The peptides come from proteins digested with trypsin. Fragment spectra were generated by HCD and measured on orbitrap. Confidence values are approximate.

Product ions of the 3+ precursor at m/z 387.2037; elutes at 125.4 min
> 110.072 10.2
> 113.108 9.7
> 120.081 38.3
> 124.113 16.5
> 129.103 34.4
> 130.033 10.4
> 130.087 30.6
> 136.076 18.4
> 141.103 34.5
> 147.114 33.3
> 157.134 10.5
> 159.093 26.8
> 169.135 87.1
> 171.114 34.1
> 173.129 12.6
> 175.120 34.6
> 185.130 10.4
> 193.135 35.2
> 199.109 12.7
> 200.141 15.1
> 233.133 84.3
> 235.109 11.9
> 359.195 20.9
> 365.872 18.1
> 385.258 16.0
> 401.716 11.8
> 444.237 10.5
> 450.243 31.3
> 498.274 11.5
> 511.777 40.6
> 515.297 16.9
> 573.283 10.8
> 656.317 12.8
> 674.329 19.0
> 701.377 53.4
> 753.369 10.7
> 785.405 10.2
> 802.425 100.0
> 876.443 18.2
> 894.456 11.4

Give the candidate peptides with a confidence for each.
M(+15.99)LPTWRPDK (0.99)

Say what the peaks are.
129.103 = y1-H2O, 130.087 = y1-NH3, 147.114 = y1, 159.093 = Imm-W, 171.114 = internal PT-CO, 199.109 = internal PT, 233.133 = a2, 359.195 = y3, 365.872 = prec-CH4SO^3, 401.716 = y6^2, 444.237 = internal TWR, 450.243 = y7^2, 498.274 = y4-NH3, 515.297 = y4, 701.377 = y5, 753.369 = internal PTWRPD, 785.405 = y6-NH3, 802.425 = y6

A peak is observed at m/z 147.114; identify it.
The signal at m/z 147.114 is annotated y1: the last residue (K), charge 1+.

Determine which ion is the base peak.
m/z 802.425 is identified as y6, representing the last 6 residues (TWRPDK), charge 1+.

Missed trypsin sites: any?
None present.